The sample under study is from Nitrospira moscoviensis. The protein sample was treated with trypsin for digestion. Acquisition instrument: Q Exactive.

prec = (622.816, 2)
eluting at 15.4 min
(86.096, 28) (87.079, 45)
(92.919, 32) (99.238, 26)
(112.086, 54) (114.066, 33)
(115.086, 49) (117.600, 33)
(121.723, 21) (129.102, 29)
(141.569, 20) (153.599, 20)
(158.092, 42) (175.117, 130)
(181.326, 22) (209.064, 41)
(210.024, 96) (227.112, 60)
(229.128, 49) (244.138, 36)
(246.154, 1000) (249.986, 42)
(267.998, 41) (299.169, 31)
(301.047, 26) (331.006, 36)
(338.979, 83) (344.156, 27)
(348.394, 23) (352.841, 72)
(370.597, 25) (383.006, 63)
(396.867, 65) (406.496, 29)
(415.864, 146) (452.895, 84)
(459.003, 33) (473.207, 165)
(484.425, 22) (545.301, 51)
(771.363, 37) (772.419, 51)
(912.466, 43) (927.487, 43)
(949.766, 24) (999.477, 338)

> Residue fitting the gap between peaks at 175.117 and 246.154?
Between the peaks lies a gap of 71.037, matching alanine (A), for which the residue mass is 71.037.

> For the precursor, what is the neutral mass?
The expression (m/z − 1.00728) × 2 evaluates to 1243.617 Da.

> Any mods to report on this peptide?
No modifications to list.

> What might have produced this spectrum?
SRNDQVALDAR (prob. 99%)

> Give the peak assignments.
86.10: imm L/I | 112.09: imm R-NH3 | 158.09: y1-NH3 | 175.12: y1 | 227.11: b2-NH3 | 229.13: y2-NH3 | 244.14: b2 | 246.15: y2 | 299.17: int(QVA) | 344.16: y3-NH3 | 473.21: b4 | 545.30: y5 | 771.36: b7 | 772.42: y7 | 999.48: b9

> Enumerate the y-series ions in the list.
y1, y2, y5 and y7.

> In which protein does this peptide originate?
Argininosuccinate lyase (argH, A0A0K2G7A4), residues 120 to 130.